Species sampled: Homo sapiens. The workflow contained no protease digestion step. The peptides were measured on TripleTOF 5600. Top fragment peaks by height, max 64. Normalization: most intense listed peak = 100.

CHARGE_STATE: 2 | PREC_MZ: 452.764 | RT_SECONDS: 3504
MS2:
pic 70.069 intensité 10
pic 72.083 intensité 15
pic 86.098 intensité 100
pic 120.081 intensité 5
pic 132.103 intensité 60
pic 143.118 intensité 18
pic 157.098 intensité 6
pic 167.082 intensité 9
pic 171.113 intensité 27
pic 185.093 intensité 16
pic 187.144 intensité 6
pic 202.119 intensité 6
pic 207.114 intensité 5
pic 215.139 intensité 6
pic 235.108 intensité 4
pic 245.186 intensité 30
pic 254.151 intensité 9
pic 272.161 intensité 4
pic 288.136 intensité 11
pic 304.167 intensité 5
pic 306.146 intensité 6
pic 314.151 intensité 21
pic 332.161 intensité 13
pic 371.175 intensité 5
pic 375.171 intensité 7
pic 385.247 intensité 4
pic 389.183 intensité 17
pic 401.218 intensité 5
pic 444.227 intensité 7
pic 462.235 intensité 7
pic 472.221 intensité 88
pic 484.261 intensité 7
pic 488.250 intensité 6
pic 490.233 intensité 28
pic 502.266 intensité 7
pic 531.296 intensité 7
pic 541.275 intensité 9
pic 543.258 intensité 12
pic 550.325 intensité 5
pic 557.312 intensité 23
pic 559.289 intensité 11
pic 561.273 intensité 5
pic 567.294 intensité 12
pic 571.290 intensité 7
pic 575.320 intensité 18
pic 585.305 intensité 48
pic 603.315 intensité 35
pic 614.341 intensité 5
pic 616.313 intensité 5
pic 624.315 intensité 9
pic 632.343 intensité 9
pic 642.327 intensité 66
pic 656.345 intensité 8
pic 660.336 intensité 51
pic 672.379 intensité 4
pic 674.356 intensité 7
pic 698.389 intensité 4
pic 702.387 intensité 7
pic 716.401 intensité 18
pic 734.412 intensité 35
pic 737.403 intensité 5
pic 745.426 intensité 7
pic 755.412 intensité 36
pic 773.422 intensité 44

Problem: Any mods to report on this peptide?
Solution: Modifications to report: none.

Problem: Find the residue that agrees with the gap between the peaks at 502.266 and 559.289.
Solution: A gap of 57.023 fits glycine (G), residue mass 57.021.

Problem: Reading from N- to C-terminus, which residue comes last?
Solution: The residue is leucine or isoleucine (L/I).

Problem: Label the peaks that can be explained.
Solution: 132.103 [y(1)+]; 245.186 [y(2)+]; 550.325 [y(5)+]; 734.412 [y(7)+]; 171.113 [b(2)+]; 502.266 [b(5)+]; 559.289 [b(6)+]; 660.336 [b(7)+]; 773.422 [b(8)+]; 385.247 [y(4)-H2O+]; 716.401 [y(7)-H2O+]; 484.261 [b(5)-H2O+]; 541.275 [b(6)-H2O+]; 642.327 [b(7)-H2O+]; 755.412 [b(8)-H2O+]; 143.118 [a(2)+]; 531.296 [a(6)+]; 632.343 [a(7)+]; 745.426 [a(8)+]; 157.098 [internal PS-CO]; 167.082 [internal PS-H2O]; 185.093 [internal PS]; 187.144 [internal TL-CO]; 207.114 [internal SF-CO]; 215.139 [internal TL]; 235.108 [internal SF]; 254.151 [internal GTL-H2O]; 272.161 [internal GTL]; 288.136 [internal FGT-H2O]; 306.146 [internal FGT]; 314.151 [internal PSF-H2O]; 332.161 [internal PSF]; 389.183 [internal PSFG]; 490.233 [internal PSFGT]; 603.315 [internal PSFGTL]; 72.083 [imm. V]; 86.098 [imm. L/I]; 120.081 [imm. F]

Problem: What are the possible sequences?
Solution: VAPSFGTLL
Estimated confidence: secure
Competing matches: none found

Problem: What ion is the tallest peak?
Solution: For m/z 86.098, the assignment is imm. L/I: the immonium ion of leucine or isoleucine.

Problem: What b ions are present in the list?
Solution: b2, b5, b6, b7 and b8.